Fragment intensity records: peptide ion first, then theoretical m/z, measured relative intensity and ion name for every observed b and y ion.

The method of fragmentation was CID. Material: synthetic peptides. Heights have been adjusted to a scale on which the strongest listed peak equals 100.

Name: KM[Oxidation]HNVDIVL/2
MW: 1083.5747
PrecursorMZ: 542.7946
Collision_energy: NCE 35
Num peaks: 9
231.170 5 y2
371.171 2 b6^2
413.197 2 b3
427.713 26 b7^2
477.247 100 b8^2
626.308 3 b5
741.335 2 b6
854.419 12 b7
953.487 1 b8

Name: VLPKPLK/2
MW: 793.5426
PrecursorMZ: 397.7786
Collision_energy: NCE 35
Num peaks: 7
147.113 1 y1
213.160 27 b2
291.702 37 y5^2
348.244 4 y6^2
357.250 2 y3
582.397 100 y5
648.444 2 b6

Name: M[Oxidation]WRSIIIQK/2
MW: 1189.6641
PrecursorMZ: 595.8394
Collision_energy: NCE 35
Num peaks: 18
275.171 16 y2
334.122 1 b2
345.673 2 b5^2
388.255 27 y3
402.215 9 b6^2
458.757 9 b7^2
490.223 8 b3
501.340 8 y4
522.787 8 b8^2
577.255 19 b4
614.424 1 y5
690.339 21 b5
701.456 5 y6
803.423 84 b6
857.557 2 y7
916.507 100 b7
1043.636 1 y8
1044.566 56 b8

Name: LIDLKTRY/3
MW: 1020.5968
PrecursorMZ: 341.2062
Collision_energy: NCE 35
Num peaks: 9
182.081 2 y1
227.175 26 b2
284.166 11 y4^2
292.194 1 b5^2
398.222 100 y6^2
420.769 5 b7^2
439.230 47 y3
455.286 72 b4
567.325 7 y4

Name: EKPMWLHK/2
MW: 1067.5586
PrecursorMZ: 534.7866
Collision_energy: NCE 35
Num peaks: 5
397.256 4 y3
406.218 7 y6^2
470.265 11 y7^2
811.428 100 y6
922.460 7 b7